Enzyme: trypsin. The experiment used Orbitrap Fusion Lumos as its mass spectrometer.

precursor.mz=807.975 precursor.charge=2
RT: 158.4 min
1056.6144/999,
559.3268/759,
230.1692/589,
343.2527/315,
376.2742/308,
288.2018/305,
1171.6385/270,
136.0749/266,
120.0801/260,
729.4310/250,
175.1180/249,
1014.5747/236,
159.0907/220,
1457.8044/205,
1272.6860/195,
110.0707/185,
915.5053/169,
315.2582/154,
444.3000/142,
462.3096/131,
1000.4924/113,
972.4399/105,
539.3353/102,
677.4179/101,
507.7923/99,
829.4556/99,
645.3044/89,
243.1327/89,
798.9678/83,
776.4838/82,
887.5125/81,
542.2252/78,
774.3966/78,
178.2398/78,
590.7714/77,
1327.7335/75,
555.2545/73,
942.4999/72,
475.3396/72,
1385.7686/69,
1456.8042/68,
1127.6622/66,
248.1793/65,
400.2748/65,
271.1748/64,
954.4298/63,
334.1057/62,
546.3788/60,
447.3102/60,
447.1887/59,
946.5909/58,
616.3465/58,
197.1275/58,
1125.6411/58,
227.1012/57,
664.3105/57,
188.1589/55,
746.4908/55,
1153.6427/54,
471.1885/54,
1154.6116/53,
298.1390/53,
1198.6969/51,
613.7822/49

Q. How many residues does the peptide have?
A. Length: 12 residues.

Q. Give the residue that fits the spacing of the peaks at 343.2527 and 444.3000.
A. Observed 101.0473, residue mass 101.0477, matched to threonine (T).

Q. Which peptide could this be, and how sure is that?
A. [TMT6plex]-LTN[Deamidated]GIWVLAELR [secure, 99%]

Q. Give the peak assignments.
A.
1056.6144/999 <y9>,
559.3268/759 <b3>,
230.1692/589 <intact tag>,
343.2527/315 <b1>,
376.2742/308 <unassigned>,
288.2018/305 <y2>,
1171.6385/270 <y10>,
136.0749/266 <unassigned>,
120.0801/260 <unassigned>,
729.4310/250 <b5>,
175.1180/249 <y1>,
1014.5747/236 <b7>,
159.0907/220 <Imm-W>,
1457.8044/205 <unassigned>,
1272.6860/195 <y11>,
110.0707/185 <unassigned>,
915.5053/169 <b6>,
315.2582/154 <a1>,
444.3000/142 <b2>,
462.3096/131 <unassigned>,
1000.4924/113 <unassigned>,
972.4399/105 <unassigned>,
539.3353/102 <unassigned>,
677.4179/101 <unassigned>,
507.7923/99 <unassigned>,
829.4556/99 <unassigned>,
645.3044/89 <unassigned>,
243.1327/89 <internal EL>,
798.9678/83 <precursor-H2O(2+)>,
776.4838/82 <unassigned>,
887.5125/81 <a6>,
542.2252/78 <unassigned>,
774.3966/78 <unassigned>,
178.2398/78 <unassigned>,
590.7714/77 <unassigned>,
1327.7335/75 <b10>,
555.2545/73 <unassigned>,
942.4999/72 <unassigned>,
475.3396/72 <unassigned>,
1385.7686/69 <unassigned>,
1456.8042/68 <unassigned>,
1127.6622/66 <b8>,
248.1793/65 <unassigned>,
400.2748/65 <unassigned>,
271.1748/64 <y2-NH3>,
954.4298/63 <unassigned>,
334.1057/62 <unassigned>,
546.3788/60 <unassigned>,
447.3102/60 <unassigned>,
447.1887/59 <unassigned>,
946.5909/58 <unassigned>,
616.3465/58 <b4>,
197.1275/58 <unassigned>,
1125.6411/58 <unassigned>,
227.1012/57 <unassigned>,
664.3105/57 <unassigned>,
188.1589/55 <unassigned>,
746.4908/55 <unassigned>,
1153.6427/54 <unassigned>,
471.1885/54 <unassigned>,
1154.6116/53 <y10-NH3>,
298.1390/53 <unassigned>,
1198.6969/51 <b9>,
613.7822/49 <unassigned>